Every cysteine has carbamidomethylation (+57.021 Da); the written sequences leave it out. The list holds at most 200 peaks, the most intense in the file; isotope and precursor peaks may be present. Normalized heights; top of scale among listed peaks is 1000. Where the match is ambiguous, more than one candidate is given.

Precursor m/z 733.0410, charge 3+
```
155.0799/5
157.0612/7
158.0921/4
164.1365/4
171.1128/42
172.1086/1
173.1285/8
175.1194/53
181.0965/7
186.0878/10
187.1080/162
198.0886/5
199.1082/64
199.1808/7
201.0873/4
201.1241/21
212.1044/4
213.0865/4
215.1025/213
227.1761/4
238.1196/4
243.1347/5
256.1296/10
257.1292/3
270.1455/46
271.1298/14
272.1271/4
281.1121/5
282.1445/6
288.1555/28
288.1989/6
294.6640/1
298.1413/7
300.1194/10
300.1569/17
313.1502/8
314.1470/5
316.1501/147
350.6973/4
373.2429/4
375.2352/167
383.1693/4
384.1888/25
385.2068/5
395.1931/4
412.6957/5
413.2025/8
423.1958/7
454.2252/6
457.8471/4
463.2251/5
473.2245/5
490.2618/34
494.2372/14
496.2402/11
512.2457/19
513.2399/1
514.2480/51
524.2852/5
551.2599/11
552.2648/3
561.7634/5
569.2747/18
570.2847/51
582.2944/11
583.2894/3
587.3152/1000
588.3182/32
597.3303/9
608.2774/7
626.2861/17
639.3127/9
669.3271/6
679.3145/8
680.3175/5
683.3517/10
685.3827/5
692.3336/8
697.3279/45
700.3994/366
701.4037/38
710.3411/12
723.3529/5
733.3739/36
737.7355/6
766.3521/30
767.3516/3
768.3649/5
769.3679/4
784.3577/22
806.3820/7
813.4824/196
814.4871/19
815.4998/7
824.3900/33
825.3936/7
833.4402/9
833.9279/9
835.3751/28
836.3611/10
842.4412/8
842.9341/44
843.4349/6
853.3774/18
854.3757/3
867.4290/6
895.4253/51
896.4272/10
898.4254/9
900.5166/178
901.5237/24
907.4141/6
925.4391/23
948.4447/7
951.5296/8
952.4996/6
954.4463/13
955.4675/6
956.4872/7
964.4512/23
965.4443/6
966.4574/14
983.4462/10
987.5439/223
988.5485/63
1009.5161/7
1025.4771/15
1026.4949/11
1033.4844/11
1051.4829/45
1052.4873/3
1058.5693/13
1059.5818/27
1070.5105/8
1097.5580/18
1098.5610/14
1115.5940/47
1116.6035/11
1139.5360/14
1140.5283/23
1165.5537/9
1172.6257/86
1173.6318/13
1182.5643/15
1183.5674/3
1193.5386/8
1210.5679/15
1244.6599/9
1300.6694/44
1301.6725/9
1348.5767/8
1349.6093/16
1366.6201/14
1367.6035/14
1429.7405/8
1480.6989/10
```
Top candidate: DVTPTPGTGAGAGGASSLIPDSIR
Estimated confidence: 99%
Other candidates: -
Error: -0.5 ppm; Protein match: Protein YOP1 (SMACR_00728, A0A8S9A0F6); Position in protein: 219-242; Precursor neutral mass: 2196.101 Da
Explained peaks: 175.1194 = y1+ | 288.1989 = y2+ | 375.2352 = y3+ | 490.2618 = y4+ | 587.3152 = y5+ | 700.3994 = y6+ | 350.6973 = y6++ | 813.4824 = y7+ | 900.5166 = y8+ | 987.5439 = y9+ | 1058.5693 = y10+ | 1115.5940 = y11+ | 1172.6257 = y12+ | 1300.6694 = y14+ | 842.4412 = y19++ | 215.1025 = b2+ | 316.1501 = b3+ | 413.2025 = b4+ | 514.2480 = b5+ | 954.4463 = b11+ | 1025.4771 = b12+ | 1139.5360 = b14+ | 1210.5679 = b15+ | 158.0921 = y1-NH3+ | 570.2847 = y5-NH3+ | 833.4402 = y19-H2O++ | 833.9279 = y19-NH3++ | 298.1413 = b3-H2O+ | 395.1931 = b4-H2O+ | 496.2402 = b5-H2O+ | 1366.6201 = b17-H2O+ | 187.1080 = a2+ | 288.1555 = a3+ | 385.2068 = a4+ | 155.0799 = PG internal | 171.1128 = TP-CO internal | 173.1285 = VT-CO internal | 181.0965 = TP-H2O internal | 186.0878 = GAG internal | 199.1082 = TP internal | 199.1808 = LI-CO internal | 201.1241 = VT internal | 213.0865 = PD internal | 227.1761 = LI internal | 238.1196 = TPG-H2O internal | 256.1296 = TPG internal | 282.1445 = TPT-H2O internal | 300.1194 = PDS internal | 300.1569 = TPT internal | 313.1502 = PGTG internal | 384.1888 = PGTGA internal | 588.3182 = y5+ 13C | 701.4037 = y6+ 13C | 814.4871 = y7+ 13C | 901.5237 = y8+ 13C | 988.5485 = y9+ 13C | 1116.6035 = y11+ 13C | 1173.6318 = y12+ 13C | 1301.6725 = y14+ 13C

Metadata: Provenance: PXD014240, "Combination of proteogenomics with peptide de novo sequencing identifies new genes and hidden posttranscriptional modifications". This sample is of Sordaria macrospora origin. Recorded for this sample: strain: R19027 (wild type); genotype: wild type; genome: PRJNA391581; material: mycelium; time: 7 days; medium: BMM liquid medium; method: trypsin digestion, pH 8. The enzyme used for digestion was trypsin.